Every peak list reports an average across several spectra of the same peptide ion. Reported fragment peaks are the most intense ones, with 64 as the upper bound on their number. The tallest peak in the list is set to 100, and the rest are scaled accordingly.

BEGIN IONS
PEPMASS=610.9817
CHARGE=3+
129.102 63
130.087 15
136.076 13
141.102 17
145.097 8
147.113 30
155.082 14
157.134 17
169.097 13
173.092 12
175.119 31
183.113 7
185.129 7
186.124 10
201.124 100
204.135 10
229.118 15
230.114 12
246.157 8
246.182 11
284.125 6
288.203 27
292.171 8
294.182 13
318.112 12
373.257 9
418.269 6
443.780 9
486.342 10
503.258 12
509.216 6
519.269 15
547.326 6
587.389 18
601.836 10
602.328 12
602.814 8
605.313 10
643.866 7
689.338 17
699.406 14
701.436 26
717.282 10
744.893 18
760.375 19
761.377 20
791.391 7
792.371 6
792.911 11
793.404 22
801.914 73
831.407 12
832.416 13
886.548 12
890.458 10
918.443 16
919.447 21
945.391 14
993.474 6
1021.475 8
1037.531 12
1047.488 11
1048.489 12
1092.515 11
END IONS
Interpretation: DINSDREN[+0.9840]GKNTLVVR
Certainty: 99%
Monoisotopic mass: 1829.9232 Da | Bond coverage: 9 of 15 | Protein match: 1,4-dihydroxy-2-naphthoate octaprenyltransferase (menA, P32166) | Species: Escherichia coli
Peak annotations: {"175.119": "y1+", "201.124": "a2+", "229.118": "b2+", "373.257": "y3+", "443.780": "y8++", "486.342": "y4+", "587.389": "y5+", "605.313": "precursor-NH3+++", "643.866": "y11++", "701.436": "y6+", "744.893": "y13++", "792.911": "y14-H2O++", "793.404": "y14-NH3++", "801.914": "y14++", "886.548": "y8+", "945.391": "b8+"}

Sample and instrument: Species sampled: Escherichia coli. For these spectra the fragmentation method was HCD.